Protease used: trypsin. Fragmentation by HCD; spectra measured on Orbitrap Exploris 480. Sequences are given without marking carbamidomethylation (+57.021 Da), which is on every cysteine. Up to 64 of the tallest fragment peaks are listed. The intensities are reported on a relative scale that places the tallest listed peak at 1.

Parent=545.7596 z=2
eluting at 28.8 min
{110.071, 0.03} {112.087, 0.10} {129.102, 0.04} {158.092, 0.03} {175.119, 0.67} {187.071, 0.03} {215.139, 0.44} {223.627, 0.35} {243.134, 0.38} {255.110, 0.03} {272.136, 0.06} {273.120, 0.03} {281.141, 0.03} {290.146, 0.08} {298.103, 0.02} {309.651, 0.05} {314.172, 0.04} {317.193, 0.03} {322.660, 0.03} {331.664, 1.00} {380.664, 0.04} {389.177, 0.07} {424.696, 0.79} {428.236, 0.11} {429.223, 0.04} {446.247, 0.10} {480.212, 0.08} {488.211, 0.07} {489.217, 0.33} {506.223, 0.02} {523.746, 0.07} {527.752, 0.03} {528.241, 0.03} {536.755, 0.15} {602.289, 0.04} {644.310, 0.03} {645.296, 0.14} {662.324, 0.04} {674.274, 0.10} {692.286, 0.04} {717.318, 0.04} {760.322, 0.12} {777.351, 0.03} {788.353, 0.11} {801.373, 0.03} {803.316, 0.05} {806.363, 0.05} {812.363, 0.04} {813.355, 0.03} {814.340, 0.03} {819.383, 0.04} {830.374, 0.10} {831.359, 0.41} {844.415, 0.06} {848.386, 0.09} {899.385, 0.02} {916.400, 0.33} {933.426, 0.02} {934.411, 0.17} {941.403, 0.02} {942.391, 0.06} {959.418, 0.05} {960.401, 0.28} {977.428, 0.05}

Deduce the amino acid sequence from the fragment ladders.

In neutral form, the 2+ precursor at m/z 545.7596 has a mass of 1089.505 Da.

In the y series, reading runs from the C-terminus and begins at water plus a proton (19.018):
y1 175.119: +156.101 = R
y2 290.146: +115.027 = D
y3 446.247: +156.101 = R
y5 662.324: +216.077 = a gap (could be D + T, or E + S, in either order)
y6 777.351: +115.027 = D
y7 848.386: +71.035 = A
y8 977.428: +129.042 = E
Remaining mass between the last y ion and MH+: 113.08 = L/I

The b-ion series, read from the N-terminus, with a start of 1.007 (one proton):
b2 243.134: +242.127 = a gap (could be E + L/I, or K + N, in either order)
b3 314.172: +71.038 = A
b? 801.373: +487.201 = an unresolved gap
b? 916.400: +115.027 = D
Spacing between the final b ion and MH+ minus water: 156.10 = R

Result: LEAD[gap 216.077]RDR, incomplete where a mass is shown. Mass does not tell L from I, so L stands for either.

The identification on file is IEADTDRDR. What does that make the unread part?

216.077 Da is TD, whose residues add up to 216.075.
Whole peptide: calculated 1089.505 Da, measured 1089.505.

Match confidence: secure
Peak annotations: 175.12 y1, 290.15 y2, 446.25 y3, 281.14 y4++, 662.32 y5, 331.66 y5++, 777.35 y6, 389.18 y6++, 848.39 y7, 424.70 y7++, 977.43 y8, 489.22 y8++, 243.13 b2, 314.17 b3, 801.37 b7, 916.40 b8, 158.09 y1-NH3, 272.14 y2-H2O, 273.12 y2-NH3, 428.24 y3-H2O, 429.22 y3-NH3, 644.31 y5-H2O, 645.30 y5-NH3, 322.66 y5-H2O++, 760.32 y6-NH3, 380.66 y6-NH3++, 830.37 y7-H2O, 831.36 y7-NH3, 959.42 y8-H2O, 960.40 y8-NH3, 480.21 y8-H2O++, 215.14 a2, 536.76 prec-H2O++, 187.07 int(AD), 488.21 int(DTDR), 112.09 immonium R-NH3